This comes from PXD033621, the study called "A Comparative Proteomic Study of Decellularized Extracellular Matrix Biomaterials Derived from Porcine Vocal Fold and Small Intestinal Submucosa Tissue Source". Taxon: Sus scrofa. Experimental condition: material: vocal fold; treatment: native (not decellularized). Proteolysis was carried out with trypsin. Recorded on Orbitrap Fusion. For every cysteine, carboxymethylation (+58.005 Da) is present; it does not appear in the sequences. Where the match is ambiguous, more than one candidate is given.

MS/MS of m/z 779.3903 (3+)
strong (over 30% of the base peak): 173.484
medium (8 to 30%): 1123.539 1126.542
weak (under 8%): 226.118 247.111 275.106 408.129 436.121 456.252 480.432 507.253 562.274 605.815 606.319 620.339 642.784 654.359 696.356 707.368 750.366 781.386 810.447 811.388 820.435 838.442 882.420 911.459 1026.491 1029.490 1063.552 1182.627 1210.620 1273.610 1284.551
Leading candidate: VRAEPTPSPQFPFADTAETFK
Estimated probability: 0.90
Modified residues: none
Calculated mass: 2335.1485 Da
Explained intensity: 22%
Bond coverage: 9 of 20
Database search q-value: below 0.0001
Residues whose order the peaks leave open: V1-E4, P5-T6, P7-S8, P9-Q10, T16-K21
Peaks accounted for:
456.252 → b4
605.815 → b11^2
606.319 → b11^2 13C
654.359 → b6
696.356 → y6
810.447 → a8
811.388 → y7
820.435 → b8-H2O
838.442 → b8
882.420 → y8
1029.490 → y9
1063.552 → b10
1126.542 → y10
1182.627 → a11
1210.620 → b11
1273.610 → y11
Likely also present: CLCPDGFSLSSTGR (2+), giving b2 275.106, b3 436.121, y5 507.253, y6 620.339, y7 707.368, y9 911.459, y10 1026.491, y11 1123.539, y12 1284.551